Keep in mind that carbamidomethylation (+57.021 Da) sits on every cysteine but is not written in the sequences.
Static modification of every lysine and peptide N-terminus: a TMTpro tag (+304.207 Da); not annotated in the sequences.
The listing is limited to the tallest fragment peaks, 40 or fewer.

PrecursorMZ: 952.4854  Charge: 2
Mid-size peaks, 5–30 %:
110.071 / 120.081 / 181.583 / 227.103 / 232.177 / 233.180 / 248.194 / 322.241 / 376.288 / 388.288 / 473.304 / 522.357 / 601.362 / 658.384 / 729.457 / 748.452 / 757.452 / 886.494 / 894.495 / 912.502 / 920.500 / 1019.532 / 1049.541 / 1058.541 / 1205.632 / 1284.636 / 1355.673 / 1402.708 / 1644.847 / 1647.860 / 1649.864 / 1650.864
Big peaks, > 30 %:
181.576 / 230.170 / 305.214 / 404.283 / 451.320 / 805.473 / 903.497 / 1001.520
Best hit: VS(ph)QGVEDGPEAK (0.99)
Mods: phosphorylation on S2
Calculated monoisotopic mass: 1902.9585 Da
Explained intensity: 68%
Cleavages seen: 8 of 11
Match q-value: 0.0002
From protein: SUMO-activating enzyme subunit 1 (Sae1, Q9R1T2)
Residues: 188-199
Neutral mass: 1902.956 Da
Stretches of unproven order: S2-Q3, G4-V5, P9-E10
Labelled peaks: 227.103 internal-PE | 305.214 intact tag | 376.288 a1 | 404.283 b1 | 451.320 y1 | 473.304 b2-H3PO4 | 522.357 y2 | 601.362 b3-H3PO4 | 658.384 b4-H3PO4 | 748.452 y4 | 757.452 b5-H3PO4 | 805.473 y5 | 886.494 b6-H3PO4 | 903.497 p-H3PO4++ | 920.500 y6 | 1001.520 b7-H3PO4 | 1049.541 y7 | 1058.541 b8-H3PO4 | 1205.632 y9 | 1284.636 b10-H3PO4 | 1355.673 b11-H3PO4 | 1402.708 y11-H3PO4

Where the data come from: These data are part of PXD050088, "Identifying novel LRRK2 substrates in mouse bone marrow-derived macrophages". The sample was obtained from Mus musculus. The enzyme used for digestion was trypsin. Recorded with HCD fragmentation (instrument: Orbitrap Eclipse).